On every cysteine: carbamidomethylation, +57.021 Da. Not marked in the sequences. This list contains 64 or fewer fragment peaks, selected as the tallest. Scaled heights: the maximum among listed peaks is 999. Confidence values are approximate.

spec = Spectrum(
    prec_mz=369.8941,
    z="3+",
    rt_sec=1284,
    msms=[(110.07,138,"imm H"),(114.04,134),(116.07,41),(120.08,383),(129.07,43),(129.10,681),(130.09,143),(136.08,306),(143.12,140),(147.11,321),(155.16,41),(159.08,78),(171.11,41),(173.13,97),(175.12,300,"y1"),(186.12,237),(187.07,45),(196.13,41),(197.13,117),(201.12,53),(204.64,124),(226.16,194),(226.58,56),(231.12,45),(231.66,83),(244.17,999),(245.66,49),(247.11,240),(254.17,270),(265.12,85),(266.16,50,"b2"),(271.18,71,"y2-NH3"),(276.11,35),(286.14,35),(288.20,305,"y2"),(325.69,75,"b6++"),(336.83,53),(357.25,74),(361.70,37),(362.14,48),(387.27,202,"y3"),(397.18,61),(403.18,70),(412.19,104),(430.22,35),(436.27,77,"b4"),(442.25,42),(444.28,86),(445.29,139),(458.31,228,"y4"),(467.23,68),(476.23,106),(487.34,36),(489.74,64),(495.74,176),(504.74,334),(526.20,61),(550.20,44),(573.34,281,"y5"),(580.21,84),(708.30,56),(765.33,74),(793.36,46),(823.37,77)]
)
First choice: KHGLVDAVIR
Match probability: 0.99
Modified residues: none
Monoisotopic mass: 1106.6560 Da
Precursor error: +4.0 ppm
Share of listed intensity explained: 19%
Bonds covered: 7 of 9
Precursor neutral mass: 1106.660 Da
Order not fixed by the main ion series: K1-H2, G3-L4

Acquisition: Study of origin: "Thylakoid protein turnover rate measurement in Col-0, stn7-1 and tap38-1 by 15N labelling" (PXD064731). The specimen is from Arabidopsis thaliana. Sample details: strain: Col-0; genotype: wild type; treatment: 15N metabolic labelling. Enzymatic digestion was performed using trypsin. Instrument: Orbitrap Exploris 240 (fragmentation by HCD).